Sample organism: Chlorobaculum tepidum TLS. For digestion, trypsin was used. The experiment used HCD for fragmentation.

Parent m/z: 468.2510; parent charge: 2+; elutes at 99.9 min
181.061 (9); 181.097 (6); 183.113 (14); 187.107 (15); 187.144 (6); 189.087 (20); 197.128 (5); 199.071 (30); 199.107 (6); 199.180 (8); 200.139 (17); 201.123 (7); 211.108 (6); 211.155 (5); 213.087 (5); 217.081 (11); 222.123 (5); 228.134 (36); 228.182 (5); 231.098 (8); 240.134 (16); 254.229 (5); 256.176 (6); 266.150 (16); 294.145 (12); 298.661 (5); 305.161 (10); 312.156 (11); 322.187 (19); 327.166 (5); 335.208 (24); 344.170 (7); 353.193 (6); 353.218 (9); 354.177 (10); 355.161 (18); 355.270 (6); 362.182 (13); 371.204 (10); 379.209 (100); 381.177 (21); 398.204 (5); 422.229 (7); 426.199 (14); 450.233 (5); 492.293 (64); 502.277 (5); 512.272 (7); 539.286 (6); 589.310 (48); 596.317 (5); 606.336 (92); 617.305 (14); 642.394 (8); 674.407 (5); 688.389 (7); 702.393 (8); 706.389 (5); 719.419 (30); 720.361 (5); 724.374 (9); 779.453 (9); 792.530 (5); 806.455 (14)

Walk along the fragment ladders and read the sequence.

Charge 2+ and m/z 468.2510 put the neutral mass of the precursor at 934.487 Da.

The y series goes from the C-terminus, and its starting value is water plus a proton (19.018):
y2 322.187: +303.169 = a gap that could be F + R
y3 379.209: +57.022 = G
y4 492.293: +113.084 = L/I
y5 606.336: +114.043 = N
y6 719.419: +113.083 = L/I
y7 806.455: +87.036 = S
Step from the final y ion to the whole peptide (MH+): 129.04 = E

What the steps support is ESLNLG<gap 303.169>; they leave the rest open. Read L as L or I.

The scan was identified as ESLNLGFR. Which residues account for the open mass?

FR weighs 303.170, for the gap of 303.169.
Peptide mass: 934.487 Da (calculated).

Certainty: confident, 99%
Peak identities: 183.113 -> int(SL-H2O), 189.087 -> a2, 199.071 -> b2-H2O, 200.139 -> int(LN-CO), 201.123 -> int(SL), 217.081 -> b2, 228.134 -> int(LN), 305.161 -> y2-NH3, 312.156 -> b3-H2O, 322.187 -> y2, 362.182 -> y3-NH3, 379.209 -> y3, 426.199 -> b4-H2O, 492.293 -> y4, 539.286 -> b5-H2O, 589.310 -> y5-NH3, 606.336 -> y5, 702.393 -> y6-NH3, 719.419 -> y6, 806.455 -> y7